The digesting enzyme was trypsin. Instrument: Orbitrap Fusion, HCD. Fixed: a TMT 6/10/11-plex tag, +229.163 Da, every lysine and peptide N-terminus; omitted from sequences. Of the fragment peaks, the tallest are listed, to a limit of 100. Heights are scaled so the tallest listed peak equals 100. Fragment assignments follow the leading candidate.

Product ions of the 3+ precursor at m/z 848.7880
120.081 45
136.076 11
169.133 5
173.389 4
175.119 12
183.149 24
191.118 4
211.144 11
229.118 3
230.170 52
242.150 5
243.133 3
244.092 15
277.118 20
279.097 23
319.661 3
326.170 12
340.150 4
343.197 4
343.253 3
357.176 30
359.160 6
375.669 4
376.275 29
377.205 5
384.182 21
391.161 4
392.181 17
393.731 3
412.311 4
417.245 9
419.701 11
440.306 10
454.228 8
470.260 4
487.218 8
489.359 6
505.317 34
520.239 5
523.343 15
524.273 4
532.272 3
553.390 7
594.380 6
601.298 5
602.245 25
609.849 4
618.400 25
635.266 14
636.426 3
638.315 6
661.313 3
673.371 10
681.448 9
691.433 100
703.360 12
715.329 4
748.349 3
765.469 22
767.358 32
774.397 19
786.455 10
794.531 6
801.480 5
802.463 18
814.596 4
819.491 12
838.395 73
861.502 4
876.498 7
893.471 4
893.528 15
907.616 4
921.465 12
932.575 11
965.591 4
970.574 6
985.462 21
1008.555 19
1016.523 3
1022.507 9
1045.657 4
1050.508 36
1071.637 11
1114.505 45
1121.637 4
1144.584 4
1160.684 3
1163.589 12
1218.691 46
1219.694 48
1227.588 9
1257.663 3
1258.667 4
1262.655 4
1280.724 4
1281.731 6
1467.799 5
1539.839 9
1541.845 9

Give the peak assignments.
  120.081 imm(F)
  230.170 intact tag
  326.170 PID internal
  357.176 IDQ internal
  377.205 b1+
  391.161 FNE internal
  454.228 PIDQ internal
  505.317 y2+
  524.273 b2+
  601.298 PIDQF internal
  609.849 y8++
  618.400 y3+
  638.315 b3+
  703.360 b4-CH4SO+
  765.469 y4+
  767.358 b4+
  774.397 b5-CH4SO+
  838.395 b5+
  876.498 y5-NH3+
  893.528 y5+
  921.465 b6-CH4SO+
  985.462 b6+
  1008.555 y6+
  1050.508 b7-CH4SO+
  1114.505 b7+
  1121.637 y7+
  1163.589 b8-CH4SO+
  1218.691 y8+
  1219.694 y8+ M+1
  1227.588 b8+
  1262.655 b9-CH4SO+

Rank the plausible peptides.
M[Oxidation]FNEAFELVPIDQFLKE [confident]

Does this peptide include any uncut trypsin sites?
1, located after K16.

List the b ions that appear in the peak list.
b1, b2, b3, b4, b5, b6, b7 and b8.

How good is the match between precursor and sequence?
Expected m/z 848.7869; deviation +1.3 ppm.

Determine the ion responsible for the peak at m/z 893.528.
The signal at m/z 893.528 is annotated y5+: the last 5 residues (QFLKE), charge 1+.